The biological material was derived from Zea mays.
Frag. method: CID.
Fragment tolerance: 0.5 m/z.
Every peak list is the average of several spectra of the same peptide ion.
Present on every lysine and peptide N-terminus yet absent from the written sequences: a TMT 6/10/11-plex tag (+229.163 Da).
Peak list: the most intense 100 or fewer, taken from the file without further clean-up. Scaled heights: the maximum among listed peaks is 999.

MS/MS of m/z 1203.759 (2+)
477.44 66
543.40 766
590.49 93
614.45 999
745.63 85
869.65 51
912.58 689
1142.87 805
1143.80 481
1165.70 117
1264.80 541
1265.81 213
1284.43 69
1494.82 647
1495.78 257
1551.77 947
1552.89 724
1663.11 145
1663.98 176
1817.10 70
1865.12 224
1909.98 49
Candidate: SLLALQGPLAAPTLQLLTK
Posterior probability: 90%
Other candidates: none
PTMs: only the fixed ones; Share of listed intensity explained: 94%
Assigned peaks:
614.45 → b4
1551.77 → y13
1142.87 → y8
543.40 → b3
1552.89 → y13 isotope
912.58 → b7
1494.82 → y12
1264.80 → b11
1143.80 → y8 isotope
1495.78 → y12 isotope
1265.81 → b11 isotope
1663.98 → y14-17 isotope
1663.11 → y14-17
1165.70 → a10
590.49 → y3
1817.10 → b16
477.44 → y2